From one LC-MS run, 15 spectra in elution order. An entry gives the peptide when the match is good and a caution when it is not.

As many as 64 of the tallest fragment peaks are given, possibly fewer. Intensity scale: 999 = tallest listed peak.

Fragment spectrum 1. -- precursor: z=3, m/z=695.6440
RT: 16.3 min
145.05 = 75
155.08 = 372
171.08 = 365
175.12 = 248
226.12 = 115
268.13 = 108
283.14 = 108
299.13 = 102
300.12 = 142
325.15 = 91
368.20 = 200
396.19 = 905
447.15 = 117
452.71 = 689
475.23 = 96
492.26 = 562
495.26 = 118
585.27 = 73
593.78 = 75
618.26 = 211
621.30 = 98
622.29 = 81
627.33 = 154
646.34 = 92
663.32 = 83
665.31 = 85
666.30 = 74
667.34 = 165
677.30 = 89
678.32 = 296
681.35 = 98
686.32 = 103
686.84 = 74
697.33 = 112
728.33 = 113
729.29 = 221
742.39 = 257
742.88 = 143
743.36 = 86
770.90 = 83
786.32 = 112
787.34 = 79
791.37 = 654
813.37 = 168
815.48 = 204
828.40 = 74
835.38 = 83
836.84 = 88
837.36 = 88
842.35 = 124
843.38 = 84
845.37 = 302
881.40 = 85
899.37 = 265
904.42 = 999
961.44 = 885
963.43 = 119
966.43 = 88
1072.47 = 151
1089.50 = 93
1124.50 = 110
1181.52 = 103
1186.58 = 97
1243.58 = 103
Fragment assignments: y8 at 904.42, b5 at 396.19, y9 at 961.44, y8^2 at 452.71, y7 at 791.37, y4 at 492.26, b2 at 155.08, int P[Oxidation]G at 171.08, y16^2 at 845.37, y6 at 678.32, b10 at 899.37, y1 at 175.12, a5 at 368.20, y16-CH4SO^2 at 813.37, y10-NH3 at 1072.47, int P[Oxidation]GE at 300.12, int PQ at 226.12, int GPQ at 283.14, b3 at 268.13, y12 at 1243.58, y5 at 621.30, y4-NH3 at 475.23, y10 at 1089.50, b4 at 325.15, y12^2 at 622.29, y11^2 at 593.78, y11-NH3^2 at 585.27
Best match: GPP[Oxidation]GAP[Oxidation]GEM[Oxidation]GPQGP[Oxidation]P[Oxidation]GEP[Oxidation]GFR 65%
Precursor neutral mass: 2083.910 Da

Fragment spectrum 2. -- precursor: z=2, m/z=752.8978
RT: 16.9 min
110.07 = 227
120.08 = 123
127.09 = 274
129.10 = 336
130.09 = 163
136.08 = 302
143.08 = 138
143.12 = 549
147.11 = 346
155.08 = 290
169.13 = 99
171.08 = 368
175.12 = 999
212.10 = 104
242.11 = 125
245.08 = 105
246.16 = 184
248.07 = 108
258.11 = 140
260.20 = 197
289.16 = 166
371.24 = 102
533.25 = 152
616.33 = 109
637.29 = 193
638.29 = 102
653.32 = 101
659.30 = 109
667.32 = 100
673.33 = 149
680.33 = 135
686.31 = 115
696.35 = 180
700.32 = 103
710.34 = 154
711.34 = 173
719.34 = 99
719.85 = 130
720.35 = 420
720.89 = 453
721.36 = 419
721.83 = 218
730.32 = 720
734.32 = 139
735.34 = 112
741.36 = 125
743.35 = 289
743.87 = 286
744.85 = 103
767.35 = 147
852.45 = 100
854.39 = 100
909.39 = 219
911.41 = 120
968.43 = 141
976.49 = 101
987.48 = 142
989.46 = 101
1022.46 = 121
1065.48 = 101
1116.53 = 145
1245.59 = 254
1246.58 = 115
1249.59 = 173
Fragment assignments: y1 at 147.11, y1-H2O at 129.10, b11 at 1245.59, y2 at 260.20, y12^2 at 696.35, y11 at 1249.59, y1-NH3 at 130.09, b3 at 371.24
Best match: LK[Methyl]DGEETTVEEIK 35%
Precursor neutral mass: 1503.781 Da

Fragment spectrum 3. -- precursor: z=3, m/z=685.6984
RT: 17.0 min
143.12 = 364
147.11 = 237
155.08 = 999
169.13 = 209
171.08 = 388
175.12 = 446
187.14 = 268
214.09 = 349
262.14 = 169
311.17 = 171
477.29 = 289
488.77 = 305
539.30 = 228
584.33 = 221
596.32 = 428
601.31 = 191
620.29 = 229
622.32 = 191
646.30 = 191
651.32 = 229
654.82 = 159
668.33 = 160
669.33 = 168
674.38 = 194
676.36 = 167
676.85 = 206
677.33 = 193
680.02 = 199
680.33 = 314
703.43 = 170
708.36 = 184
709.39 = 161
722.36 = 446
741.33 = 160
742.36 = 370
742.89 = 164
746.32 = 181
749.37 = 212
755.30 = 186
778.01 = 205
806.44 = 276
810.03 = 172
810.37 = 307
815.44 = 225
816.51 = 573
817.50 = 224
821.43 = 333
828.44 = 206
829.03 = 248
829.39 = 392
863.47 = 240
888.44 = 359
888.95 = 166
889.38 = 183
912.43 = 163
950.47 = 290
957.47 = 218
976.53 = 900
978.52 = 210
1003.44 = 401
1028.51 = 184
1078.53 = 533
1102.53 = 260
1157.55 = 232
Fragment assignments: b8 at 816.51, y9 at 1003.44, y17^2 at 888.44, b9^2 at 477.29, y1 at 147.11, y11^2 at 620.29, b11^2 at 584.33, p-NH3^3 at 680.02, b7 at 703.43, y2 at 262.14, b17-NH3^2 at 888.95
Best match: K[Methyl]HGPVGLLHVDAHTDTTDK 40%
Precursor neutral mass: 2054.073 Da

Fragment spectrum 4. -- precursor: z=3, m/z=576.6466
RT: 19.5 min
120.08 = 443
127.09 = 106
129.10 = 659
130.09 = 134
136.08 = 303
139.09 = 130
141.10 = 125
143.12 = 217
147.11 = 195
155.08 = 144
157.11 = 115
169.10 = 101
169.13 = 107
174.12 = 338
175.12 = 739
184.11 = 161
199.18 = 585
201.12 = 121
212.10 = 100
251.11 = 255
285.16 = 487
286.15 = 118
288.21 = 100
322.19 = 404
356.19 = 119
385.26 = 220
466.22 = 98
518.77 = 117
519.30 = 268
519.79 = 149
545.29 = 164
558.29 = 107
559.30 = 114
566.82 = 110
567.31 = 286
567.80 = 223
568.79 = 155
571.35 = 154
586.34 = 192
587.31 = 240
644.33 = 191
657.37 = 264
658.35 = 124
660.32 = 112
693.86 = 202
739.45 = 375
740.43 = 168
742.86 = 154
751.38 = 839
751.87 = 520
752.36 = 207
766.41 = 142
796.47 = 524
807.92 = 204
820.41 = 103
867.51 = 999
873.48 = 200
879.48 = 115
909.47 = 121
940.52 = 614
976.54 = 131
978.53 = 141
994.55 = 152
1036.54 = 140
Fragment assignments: y13^2 at 751.38, y1 at 175.12, a2 at 199.18, immonium Y at 136.08, y10^2 at 587.31, y14^2 at 807.92, y12^2 at 693.86, y8 at 873.48, y11^2 at 644.33, y13-NH3^2 at 742.86, y9 at 1036.54, y9^2 at 518.77, y1-H2O at 157.11, y6 at 660.32
Best match: LIDVNHYAK[Methyl]DEVAAR 80%
Precursor neutral mass: 1726.918 Da

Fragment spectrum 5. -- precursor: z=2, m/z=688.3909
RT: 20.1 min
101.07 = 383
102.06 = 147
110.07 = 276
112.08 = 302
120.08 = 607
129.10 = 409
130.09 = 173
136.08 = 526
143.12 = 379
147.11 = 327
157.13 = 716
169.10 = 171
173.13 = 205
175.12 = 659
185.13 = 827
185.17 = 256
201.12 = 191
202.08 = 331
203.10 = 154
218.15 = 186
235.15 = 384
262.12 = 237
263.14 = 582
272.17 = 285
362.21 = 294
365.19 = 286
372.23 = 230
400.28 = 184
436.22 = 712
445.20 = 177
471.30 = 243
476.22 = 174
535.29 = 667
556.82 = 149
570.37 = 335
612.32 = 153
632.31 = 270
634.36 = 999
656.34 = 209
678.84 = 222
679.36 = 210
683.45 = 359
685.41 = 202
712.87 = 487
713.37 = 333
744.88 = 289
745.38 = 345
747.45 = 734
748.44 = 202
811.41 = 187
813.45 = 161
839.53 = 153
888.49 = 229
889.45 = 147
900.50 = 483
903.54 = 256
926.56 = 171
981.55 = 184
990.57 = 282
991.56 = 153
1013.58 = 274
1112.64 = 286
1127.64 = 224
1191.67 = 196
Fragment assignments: y6 at 634.36, b2 at 185.13, y7 at 747.45, a2 at 157.13, y4 at 436.22, y5 at 535.29, y1-H2O at 129.10, y7-CH4SO at 683.45, y6-CH4SO at 570.37, y1 at 147.11, y3 at 365.19, y9 at 990.57, y8 at 903.54, y5-CH4SO at 471.30, y4-CH4SO at 372.23, y11-CH4SO at 1127.64, y2-NH3 at 201.12, y2 at 218.15, y1-NH3 at 130.09
Best match: IASNSK[Formyl]IVVAM[Oxidation]AK 90%
Mods: formylation on K6 and oxidation on M11; Calculated mass: 1374.7541 Da; Bonds covered: 10 of 12; Organism: Homo sapiens; Precursor neutral mass: 1374.767 Da

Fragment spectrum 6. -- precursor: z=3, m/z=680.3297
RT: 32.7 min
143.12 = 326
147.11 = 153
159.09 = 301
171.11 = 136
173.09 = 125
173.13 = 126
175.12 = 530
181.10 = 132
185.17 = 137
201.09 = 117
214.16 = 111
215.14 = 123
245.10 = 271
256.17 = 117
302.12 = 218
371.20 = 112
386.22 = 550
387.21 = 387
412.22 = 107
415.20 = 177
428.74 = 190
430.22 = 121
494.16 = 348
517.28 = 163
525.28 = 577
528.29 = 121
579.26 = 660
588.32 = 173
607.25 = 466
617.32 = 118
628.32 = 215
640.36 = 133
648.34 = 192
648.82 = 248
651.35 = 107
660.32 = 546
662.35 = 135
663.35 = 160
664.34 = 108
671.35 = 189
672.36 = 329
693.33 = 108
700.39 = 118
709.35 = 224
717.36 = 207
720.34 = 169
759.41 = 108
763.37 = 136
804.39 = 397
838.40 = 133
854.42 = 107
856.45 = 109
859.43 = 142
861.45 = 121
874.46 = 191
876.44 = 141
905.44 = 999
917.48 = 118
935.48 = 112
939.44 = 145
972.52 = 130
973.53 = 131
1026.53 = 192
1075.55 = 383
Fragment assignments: y8 at 905.44, a5 at 579.26, y12^2 at 660.32, y1 at 175.12, b5 at 607.25, y7 at 804.39, y10 at 1075.55, b4 at 494.16, int PM[Oxidation]G at 302.12, y12-CH4SO^2 at 628.32, y6 at 717.36, int IPM[Oxidation]G at 415.20, y5 at 588.32, b6 at 720.34
Best match: ARDC[Trioxidation]LIPM[Oxidation]GITSENVAER 75% / ARDC[Trioxidation]LIP[Oxidation]MGITSENVAER 10%
The fragments leave the site open.
Organism: Homo sapiens; Precursor neutral mass: 2037.967 Da

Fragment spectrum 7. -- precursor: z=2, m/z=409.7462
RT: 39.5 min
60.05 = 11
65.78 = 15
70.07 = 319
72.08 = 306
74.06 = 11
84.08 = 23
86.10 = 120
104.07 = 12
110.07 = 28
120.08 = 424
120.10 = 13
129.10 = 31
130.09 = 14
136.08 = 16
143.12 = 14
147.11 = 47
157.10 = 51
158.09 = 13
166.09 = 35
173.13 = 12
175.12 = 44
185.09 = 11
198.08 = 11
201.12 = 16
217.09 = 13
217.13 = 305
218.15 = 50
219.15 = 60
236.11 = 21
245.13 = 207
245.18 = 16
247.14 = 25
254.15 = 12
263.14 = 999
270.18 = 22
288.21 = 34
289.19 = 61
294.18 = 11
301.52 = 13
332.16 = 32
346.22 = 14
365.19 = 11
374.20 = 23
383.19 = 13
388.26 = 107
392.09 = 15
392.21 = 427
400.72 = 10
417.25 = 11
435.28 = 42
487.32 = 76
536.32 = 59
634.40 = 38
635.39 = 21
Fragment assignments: immonium F at 120.08, immonium V at 72.08, y4 at 388.26, y5 at 487.32, y3 at 289.19, a2 at 157.10, y2 at 218.15, y1 at 147.11, y6 at 634.40, b3 at 332.16, y1-H2O at 129.10, immonium K-NH3 at 84.08, int VVA at 270.18, y2-NH3 at 201.12, y1-NH3 at 130.09, int VFV at 346.22, b2 at 185.09, int FVVA at 417.25
Best match: [Formyl]-GVFVVAAK 75%
Precursor neutral mass: 817.478 Da

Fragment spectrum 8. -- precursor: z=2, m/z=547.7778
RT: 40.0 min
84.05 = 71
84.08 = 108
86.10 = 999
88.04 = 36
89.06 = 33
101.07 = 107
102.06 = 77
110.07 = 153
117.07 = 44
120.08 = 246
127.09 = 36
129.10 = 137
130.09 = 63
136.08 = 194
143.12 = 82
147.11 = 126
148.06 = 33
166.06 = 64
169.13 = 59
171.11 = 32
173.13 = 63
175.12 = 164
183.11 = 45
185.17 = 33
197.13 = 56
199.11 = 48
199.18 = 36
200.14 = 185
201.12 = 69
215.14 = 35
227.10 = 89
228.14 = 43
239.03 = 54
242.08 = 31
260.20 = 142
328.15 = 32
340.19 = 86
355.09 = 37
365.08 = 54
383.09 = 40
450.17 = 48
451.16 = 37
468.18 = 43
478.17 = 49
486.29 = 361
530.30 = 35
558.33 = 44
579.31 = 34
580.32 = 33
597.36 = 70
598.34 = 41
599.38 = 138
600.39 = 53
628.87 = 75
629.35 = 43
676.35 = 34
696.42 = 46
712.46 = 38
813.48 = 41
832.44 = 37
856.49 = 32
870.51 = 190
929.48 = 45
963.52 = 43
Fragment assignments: immonium L/I at 86.10, y4 at 486.29, y2 at 260.20, y5 at 599.38, y1-H2O at 129.10, y1 at 147.11, immonium K-NH3 at 84.08, int LPE at 340.19, immonium E at 102.06, immonium E-H2O at 84.05, y1-NH3 at 130.09, b4-H2O at 365.08, b2 at 239.03, b5-H2O at 478.17, b4 at 383.09, y6 at 712.46, a4 at 355.09
Best match: SC[Trioxidation]GSLLPELK 90%
Mods: trioxidation on C2; Calculated mass: 1093.5325 Da; Bonds covered: 6 of 9; Organism: Homo sapiens; Precursor neutral mass: 1093.541 Da

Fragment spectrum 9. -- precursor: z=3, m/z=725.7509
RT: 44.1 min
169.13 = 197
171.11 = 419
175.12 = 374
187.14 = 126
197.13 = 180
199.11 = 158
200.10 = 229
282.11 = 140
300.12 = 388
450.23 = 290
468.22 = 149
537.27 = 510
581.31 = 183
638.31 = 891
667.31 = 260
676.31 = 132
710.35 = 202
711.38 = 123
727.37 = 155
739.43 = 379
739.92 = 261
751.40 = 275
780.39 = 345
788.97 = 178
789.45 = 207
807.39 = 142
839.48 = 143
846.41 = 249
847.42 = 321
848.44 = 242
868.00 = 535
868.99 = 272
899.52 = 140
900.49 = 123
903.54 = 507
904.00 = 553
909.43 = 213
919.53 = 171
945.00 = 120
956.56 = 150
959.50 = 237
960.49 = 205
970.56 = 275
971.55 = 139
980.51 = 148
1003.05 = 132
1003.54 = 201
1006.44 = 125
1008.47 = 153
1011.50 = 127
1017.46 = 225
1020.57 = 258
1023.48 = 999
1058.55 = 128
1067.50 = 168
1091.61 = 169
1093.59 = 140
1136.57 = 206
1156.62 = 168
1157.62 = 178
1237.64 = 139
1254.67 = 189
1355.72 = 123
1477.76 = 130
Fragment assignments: -
Best match: unidentified
Precursor neutral mass: 2174.231 Da

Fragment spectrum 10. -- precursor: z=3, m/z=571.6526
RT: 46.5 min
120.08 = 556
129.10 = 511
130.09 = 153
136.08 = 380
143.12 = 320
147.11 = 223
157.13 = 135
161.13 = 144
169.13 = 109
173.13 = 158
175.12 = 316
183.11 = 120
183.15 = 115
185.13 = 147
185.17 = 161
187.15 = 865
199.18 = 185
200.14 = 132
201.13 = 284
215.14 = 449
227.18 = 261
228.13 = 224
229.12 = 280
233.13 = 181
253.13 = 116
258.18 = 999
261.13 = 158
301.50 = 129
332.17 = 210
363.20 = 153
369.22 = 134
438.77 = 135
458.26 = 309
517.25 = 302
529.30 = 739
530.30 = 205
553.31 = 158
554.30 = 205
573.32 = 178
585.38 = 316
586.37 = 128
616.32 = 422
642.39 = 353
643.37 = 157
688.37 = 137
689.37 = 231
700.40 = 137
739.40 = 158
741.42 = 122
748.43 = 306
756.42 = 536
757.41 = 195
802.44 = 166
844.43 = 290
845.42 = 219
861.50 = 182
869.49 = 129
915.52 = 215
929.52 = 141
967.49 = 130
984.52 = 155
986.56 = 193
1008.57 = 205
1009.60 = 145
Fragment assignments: y2 at 258.18, y5 at 529.30, y7 at 756.42, b6 at 616.32, y6 at 642.39, y1-H2O at 143.12, y4 at 458.26, b5 at 517.25, b8 at 844.43, b3 at 332.17, a2 at 233.13, y7-NH3 at 739.40, b2 at 261.13, y9 at 984.52, y1 at 161.13, y3-H2O at 369.22, y9-NH3 at 967.49
Best match: M[Oxidation]IAGQVLDINLAAEPK[Methyl] 60% / M[Oxidation]IAGQVLDINLAAE[Methyl]PK 5%
The fragments leave the site open.
Precursor neutral mass: 1711.936 Da

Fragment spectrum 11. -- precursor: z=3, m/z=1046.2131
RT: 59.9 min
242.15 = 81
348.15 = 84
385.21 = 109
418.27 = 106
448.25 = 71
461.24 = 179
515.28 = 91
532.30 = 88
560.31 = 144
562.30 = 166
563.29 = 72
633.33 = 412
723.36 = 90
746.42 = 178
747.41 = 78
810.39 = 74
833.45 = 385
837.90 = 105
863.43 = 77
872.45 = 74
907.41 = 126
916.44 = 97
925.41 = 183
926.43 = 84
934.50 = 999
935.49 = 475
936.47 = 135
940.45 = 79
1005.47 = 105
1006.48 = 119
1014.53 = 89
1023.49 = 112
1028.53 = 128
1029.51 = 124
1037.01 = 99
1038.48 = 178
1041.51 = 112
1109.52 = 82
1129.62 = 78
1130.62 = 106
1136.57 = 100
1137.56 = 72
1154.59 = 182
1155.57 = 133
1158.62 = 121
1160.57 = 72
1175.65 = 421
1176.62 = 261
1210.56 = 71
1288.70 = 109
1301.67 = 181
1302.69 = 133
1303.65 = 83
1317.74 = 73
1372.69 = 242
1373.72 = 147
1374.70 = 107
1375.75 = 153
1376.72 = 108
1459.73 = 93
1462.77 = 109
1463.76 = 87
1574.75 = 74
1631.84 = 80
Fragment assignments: y9 at 934.50, y11 at 1175.65, y6 at 633.33, y8 at 833.45, b12 at 1372.69, b10 at 1154.59, b11 at 1301.67, y7 at 746.42, y5 at 562.30, y13 at 1375.75, y11-NH3 at 1158.62, b9 at 1041.51, b9-H2O at 1023.49, b3 at 385.21, y14 at 1462.77, y26^2 at 1376.72, b15^2 at 837.90, b10-H2O at 1136.57, b19-NH3^2 at 1037.01, b17-NH3^2 at 916.44, b13 at 1459.73, y10-H2O^2 at 515.28, int LQ at 242.15, b8 at 940.45, b10-NH3 at 1137.56, y4 at 448.25
Best match: LDK[Formyl]FAAEHTIFASNTSSLQITSIANATTR 90%
Mods: formylation on K3; Calculated mass: 3135.5837 Da; Bonds covered: 16 of 28; Organism: Homo sapiens; Precursor neutral mass: 3135.617 Da

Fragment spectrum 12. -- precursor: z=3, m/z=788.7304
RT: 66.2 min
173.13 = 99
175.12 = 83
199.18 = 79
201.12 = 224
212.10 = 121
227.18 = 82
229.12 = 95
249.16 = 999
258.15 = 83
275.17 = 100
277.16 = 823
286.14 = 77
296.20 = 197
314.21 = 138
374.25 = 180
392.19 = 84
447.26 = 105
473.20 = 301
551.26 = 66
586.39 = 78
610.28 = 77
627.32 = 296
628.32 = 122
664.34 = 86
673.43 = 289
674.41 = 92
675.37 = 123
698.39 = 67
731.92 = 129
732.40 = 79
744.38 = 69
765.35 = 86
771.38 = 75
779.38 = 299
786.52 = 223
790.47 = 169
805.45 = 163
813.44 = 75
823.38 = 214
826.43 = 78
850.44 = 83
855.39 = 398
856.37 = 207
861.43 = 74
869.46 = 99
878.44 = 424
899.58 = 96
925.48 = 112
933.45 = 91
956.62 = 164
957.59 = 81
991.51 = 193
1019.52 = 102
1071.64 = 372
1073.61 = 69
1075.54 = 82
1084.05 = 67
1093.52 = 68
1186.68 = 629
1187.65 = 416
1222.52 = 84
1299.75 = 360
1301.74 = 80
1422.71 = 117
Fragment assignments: y14^2 at 855.39, b2 at 201.12, b3-H2O at 296.20, b3 at 314.21, a2 at 173.13, y9 at 1222.52, y1 at 175.12, y5 at 744.38
Best match: ISLLLDPGSFVESDM[Oxidation]FVEH[Carbamidomethyl]R 30%
Precursor neutral mass: 2363.169 Da

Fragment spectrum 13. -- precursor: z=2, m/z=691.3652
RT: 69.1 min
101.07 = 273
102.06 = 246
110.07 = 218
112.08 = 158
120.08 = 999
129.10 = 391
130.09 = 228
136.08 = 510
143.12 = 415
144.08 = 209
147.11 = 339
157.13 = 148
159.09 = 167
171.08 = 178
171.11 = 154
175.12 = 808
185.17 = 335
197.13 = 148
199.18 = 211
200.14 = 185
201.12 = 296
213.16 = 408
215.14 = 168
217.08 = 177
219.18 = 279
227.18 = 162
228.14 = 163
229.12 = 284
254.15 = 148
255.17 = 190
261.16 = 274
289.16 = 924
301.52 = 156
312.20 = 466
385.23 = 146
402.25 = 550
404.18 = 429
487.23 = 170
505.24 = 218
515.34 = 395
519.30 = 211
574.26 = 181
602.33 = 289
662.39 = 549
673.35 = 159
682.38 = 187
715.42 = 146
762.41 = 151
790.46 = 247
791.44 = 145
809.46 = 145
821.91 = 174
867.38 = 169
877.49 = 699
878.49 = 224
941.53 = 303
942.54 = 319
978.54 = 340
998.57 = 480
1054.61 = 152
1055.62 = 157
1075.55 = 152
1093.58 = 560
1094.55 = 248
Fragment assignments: immonium F at 120.08, b2 at 289.16, y1 at 175.12, y7 at 877.49, b9 at 1093.58, y3 at 402.25, y5 at 662.39, b3 at 404.18, y4 at 515.34, y8 at 978.54, a2 at 261.16, immonium Q at 101.07, y6 at 790.46, b5-H2O at 574.26, b4-H2O at 487.23, b7 at 867.38, b9-H2O at 1075.55
Best match: [Formyl]-FIDTSQFILNR 90%
Mods: formylation on the N-terminus; Calculated mass: 1380.7038 Da; Bonds covered: 9 of 10; Organism: Homo sapiens; Precursor neutral mass: 1380.716 Da

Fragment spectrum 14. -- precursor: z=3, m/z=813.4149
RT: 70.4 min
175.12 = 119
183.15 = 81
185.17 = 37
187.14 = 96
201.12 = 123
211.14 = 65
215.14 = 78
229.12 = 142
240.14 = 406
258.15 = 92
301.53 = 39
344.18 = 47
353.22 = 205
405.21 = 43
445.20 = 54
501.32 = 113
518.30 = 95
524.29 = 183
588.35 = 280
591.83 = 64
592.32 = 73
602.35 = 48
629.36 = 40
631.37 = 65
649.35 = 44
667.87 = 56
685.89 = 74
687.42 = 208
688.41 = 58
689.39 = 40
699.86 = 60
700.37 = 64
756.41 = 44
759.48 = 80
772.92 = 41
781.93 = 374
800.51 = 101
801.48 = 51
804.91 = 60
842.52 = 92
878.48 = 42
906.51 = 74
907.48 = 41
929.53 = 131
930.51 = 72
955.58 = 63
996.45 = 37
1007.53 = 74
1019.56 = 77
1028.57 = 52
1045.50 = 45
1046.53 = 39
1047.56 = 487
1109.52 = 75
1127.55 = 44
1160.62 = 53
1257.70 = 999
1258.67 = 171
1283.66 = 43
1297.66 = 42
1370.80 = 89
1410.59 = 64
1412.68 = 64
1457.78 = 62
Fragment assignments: y6 at 588.35, y7 at 687.42, y9 at 929.53, y1 at 175.12, y5 at 501.32, y8 at 800.51, b10 at 1109.52, b13 at 1410.59, b9 at 996.45
Best match: AVC[Trioxidation]GFHLGYLDGEVELVSGVVAR 35%
Precursor neutral mass: 2437.223 Da

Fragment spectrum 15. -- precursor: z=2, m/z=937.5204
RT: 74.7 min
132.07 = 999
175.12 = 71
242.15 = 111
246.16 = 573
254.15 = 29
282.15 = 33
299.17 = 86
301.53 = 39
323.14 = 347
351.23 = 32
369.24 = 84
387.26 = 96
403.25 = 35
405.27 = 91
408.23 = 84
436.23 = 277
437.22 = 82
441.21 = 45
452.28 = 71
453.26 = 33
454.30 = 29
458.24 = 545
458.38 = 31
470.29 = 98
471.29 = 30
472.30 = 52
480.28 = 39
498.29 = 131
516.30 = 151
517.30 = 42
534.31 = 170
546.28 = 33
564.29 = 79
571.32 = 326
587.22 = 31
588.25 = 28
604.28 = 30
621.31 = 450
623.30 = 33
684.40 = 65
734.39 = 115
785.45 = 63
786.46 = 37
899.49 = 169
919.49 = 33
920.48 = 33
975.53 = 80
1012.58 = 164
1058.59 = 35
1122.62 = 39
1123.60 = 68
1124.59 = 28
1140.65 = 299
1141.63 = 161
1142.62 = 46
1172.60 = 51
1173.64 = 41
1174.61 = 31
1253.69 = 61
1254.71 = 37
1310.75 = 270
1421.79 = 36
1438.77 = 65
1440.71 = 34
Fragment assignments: y2 at 246.16, y4 at 458.24, b5 at 621.31, b2 at 323.14, y5 at 571.32, y10 at 1140.65, b3 at 436.23, y12 at 1310.75, y8 at 899.49, y9 at 1012.58, y9-NH3^2 at 498.29, b6 at 734.39, int LQ at 242.15, int LQG at 299.17, a3 at 408.23, b8 at 975.53, b4 at 564.29, y1 at 175.12, y10-NH3 at 1123.60, y6 at 684.40, y7 at 785.45, b10-H2O at 1172.60, y4-NH3 at 441.21, y10-H2O at 1122.62, y13-NH3 at 1421.79, b4-H2O at 546.28, b5-NH3 at 604.28
Best match: [Formyl]-FFLQGIQLNTILPDAR 85%
Mods: formylation on the N-terminus; Calculated mass: 1873.0098 Da; Bonds covered: 13 of 15; Organism: Homo sapiens; Precursor neutral mass: 1873.026 Da

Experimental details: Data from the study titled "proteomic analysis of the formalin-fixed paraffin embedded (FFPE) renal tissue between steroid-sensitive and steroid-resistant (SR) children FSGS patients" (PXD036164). The biological material was derived from Homo sapiens. Pediatric focal segmental glomerulosclerosis patients were compared by steroid response to find proteins and pathways linked to steroid resistance. Formalin-fixed paraffin-embedded renal biopsies from steroid-sensitive and steroid-resistant patients were profiled by label-free LC-MS/MS proteomics. Experimental condition: material: kidney biopsy, formalin-fixed paraffin-embedded; clinical group: focal segmental glomerulosclerosis (children). Proteins were cut into peptides with trypsin. Precursors were fragmented using HCD; instrument: Q Exactive HF.